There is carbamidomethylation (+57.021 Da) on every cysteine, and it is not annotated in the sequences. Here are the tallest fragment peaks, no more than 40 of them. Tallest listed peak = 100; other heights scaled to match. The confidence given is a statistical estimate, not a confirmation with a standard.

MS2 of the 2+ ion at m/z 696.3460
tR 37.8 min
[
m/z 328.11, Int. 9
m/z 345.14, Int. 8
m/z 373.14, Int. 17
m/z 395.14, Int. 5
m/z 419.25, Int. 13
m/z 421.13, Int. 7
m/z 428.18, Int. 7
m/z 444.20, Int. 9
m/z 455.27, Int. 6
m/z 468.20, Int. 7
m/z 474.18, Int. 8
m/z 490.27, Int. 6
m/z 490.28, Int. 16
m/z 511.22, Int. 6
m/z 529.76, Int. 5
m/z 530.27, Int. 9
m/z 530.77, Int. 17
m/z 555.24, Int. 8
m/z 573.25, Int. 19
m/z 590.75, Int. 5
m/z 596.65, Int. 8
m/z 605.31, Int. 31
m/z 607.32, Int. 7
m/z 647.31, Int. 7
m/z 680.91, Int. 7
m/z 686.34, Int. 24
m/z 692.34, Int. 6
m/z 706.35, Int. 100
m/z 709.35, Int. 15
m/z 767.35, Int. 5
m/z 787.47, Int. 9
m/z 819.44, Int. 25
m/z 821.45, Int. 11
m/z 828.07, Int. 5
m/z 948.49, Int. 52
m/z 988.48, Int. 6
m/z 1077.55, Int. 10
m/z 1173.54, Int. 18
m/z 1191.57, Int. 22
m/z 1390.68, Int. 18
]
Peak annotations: 419.25 y3 +IMR | 490.28 y4 +A | 605.31 y5 +D | 706.35 y6 +T | 819.44 y7 +L | 948.49 y8 +E | 1191.57 y10 +DQ | 444.20 b4 | 573.25 b5 +E | 686.34 b6 +L | 529.76 y9-H2O^2 | 1173.54 y10-H2O | 555.24 b5-H2O | 345.14 int. TDQ | 373.14 int. DQE
Candidate: VTDQELTDAIMR
Assignment confidence: secure, 99%
Theoretical neutral mass: 1390.6762 Da
Cleavages seen: 7 of 11
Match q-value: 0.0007
Source protein: Trigger factor (tig, B8GX17)
Termini: one end was not made by the enzyme

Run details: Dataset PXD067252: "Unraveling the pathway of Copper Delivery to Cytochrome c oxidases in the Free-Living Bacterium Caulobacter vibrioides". The analysed material came from Caulobacter vibrioides NA1000. The sample: strain: NA1000; material: whole cells. Proteins were digested with trypsin. For these measurements the instrument was timsTOF Pro.